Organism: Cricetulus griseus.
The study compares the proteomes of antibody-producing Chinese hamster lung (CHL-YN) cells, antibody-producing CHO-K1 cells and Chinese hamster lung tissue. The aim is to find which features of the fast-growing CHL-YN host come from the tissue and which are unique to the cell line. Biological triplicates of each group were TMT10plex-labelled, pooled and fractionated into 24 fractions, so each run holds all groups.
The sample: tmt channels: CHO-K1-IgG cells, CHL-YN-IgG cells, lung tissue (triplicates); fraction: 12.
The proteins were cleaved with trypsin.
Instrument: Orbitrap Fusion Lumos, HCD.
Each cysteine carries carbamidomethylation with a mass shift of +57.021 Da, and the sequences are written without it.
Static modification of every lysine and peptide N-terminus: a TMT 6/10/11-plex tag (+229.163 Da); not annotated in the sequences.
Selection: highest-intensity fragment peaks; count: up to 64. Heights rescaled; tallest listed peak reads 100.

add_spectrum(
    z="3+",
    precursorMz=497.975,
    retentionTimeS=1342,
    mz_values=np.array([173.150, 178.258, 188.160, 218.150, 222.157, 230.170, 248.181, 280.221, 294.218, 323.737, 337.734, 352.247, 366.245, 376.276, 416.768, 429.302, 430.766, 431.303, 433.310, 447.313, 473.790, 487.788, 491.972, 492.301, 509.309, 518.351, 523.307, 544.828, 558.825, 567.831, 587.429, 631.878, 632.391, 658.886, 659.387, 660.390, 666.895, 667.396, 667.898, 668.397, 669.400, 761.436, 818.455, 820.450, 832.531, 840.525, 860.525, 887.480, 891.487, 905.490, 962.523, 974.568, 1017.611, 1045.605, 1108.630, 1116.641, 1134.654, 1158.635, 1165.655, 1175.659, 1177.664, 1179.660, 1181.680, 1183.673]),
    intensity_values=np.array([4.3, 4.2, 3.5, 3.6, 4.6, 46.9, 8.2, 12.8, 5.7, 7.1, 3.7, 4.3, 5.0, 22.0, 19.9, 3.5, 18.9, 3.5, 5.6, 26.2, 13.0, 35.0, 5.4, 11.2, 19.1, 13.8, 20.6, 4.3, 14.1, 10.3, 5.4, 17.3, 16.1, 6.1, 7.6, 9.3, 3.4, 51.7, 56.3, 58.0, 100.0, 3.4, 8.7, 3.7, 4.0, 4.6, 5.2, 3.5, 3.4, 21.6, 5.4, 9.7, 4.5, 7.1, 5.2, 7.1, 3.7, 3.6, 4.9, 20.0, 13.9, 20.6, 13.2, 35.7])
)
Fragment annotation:
y1 +K 376.276
y2 +A 447.313
y3 +A 518.351
y4 +N 632.391
y5 +E 761.436
y6 +G 818.455
y7 +S 905.490
b1 +K 587.429
b1^2 294.218
b2^2 +S 337.734
b3^2 +G 366.245
b4 +E 860.525
b4^2 430.766
b5 +N 974.568
b5^2 487.788
b6 +A 1045.605
b6^2 523.307
b7 +A 1116.641
b7^2 558.825
y2-H2O 429.302
y7-H2O 887.480
a4 832.531
a6 1017.611
p-H2O^3 491.972
p-NH3^3 492.301
whole tag 230.170
Proposed peptide: KSGENAAK
How sure: 99%
Modifications: only the fixed ones
Elemental formula: C56[13C]12H117N14[15N]3O19
Calculated monoisotopic mass: 1490.9025 Da
Share of listed intensity explained: 36%
Bond coverage: 7 of 7
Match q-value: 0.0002
Neutral mass: 1490.903 Da
Residues whose order the peaks leave open: none